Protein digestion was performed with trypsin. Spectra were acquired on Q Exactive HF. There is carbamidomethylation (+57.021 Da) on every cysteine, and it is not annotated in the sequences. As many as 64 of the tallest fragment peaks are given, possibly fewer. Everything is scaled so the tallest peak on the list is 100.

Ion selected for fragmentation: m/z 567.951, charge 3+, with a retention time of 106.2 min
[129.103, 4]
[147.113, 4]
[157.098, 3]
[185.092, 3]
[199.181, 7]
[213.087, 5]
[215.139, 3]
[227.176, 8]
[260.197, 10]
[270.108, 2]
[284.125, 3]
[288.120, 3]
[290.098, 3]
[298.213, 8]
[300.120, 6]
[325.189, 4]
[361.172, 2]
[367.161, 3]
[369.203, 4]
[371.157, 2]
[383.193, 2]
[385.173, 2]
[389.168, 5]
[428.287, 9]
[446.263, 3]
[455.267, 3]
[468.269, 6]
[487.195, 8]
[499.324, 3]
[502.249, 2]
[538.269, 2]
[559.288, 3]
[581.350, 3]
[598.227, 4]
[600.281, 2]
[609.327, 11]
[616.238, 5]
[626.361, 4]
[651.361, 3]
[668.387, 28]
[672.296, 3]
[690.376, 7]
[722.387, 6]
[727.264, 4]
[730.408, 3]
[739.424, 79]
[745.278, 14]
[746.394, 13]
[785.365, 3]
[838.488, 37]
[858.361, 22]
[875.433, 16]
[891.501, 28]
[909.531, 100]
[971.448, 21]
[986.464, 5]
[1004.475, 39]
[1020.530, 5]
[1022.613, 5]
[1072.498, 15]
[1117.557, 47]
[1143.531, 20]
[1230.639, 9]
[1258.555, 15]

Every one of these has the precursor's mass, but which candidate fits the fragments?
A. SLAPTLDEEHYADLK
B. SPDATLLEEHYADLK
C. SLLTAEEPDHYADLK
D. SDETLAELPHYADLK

Choose B, SPDATLLEEHYADLK.

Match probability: 0.99
Peak identities: [(1117.557, "y9"), (1004.475, "y8"), (875.433, "y7"), (746.394, "y6"), (609.327, "y5"), (260.197, "y2"), (1230.639, "y10"), (487.195, "int HYAD"), (300.120, "b3"), (986.464, "y8-H2O"), (147.113, "y1"), (129.103, "y1-H2O"), (157.098, "a2"), (288.120, "int DAT"), (284.125, "int PDA"), (446.263, "y4"), (185.092, "b2"), (559.288, "y9++"), (270.108, "int DAT-H2O"), (371.157, "b4"), (385.173, "int PDAT")]
Probable co-eluting peptide: LLAVASLVHGR, 2+, precursor 568.35. Ions: b2 227.176, b3 298.213, y3 369.203, y4 468.269, y6 668.387, y7 739.424, y8 838.488, y9 909.531, y10 1022.613